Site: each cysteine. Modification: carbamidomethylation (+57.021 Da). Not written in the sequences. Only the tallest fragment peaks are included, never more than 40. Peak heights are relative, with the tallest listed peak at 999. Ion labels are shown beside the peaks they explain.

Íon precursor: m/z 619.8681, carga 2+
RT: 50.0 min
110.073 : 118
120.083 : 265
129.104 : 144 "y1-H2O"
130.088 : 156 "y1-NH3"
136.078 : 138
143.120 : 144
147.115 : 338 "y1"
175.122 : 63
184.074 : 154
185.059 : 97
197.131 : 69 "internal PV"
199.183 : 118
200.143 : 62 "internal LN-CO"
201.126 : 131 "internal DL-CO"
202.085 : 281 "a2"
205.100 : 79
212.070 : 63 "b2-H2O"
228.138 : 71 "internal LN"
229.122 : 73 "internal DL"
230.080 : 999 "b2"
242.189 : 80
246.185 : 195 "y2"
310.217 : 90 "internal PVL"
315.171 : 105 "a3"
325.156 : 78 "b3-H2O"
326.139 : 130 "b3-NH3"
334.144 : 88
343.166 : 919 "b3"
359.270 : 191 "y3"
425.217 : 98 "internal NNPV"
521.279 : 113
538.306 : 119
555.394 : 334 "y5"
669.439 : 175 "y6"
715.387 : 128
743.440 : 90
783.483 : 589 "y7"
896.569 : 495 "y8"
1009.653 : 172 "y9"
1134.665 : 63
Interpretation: NDLLNNPVLVK
Posterior probability: 0.99
Next best: none close
Formula: C55H95N15O17 | Monoisotopic mass: 1237.7030 Da | Precursor error: +15.0 ppm | Share of listed intensity explained: 76% | Bonds covered: 8 of 10 | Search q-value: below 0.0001 | Observed mass: 1237.722 Da | Residues whose order the peaks leave open: N1-D2, P7-V8

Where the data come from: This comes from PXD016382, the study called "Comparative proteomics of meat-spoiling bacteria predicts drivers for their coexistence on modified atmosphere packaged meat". Experimental condition: material: bacterial cells; medium: meat simulation medium; time: exponential growth phase. Digestion: trypsin. Spectra were recorded on Q Exactive HF-X using HCD fragmentation.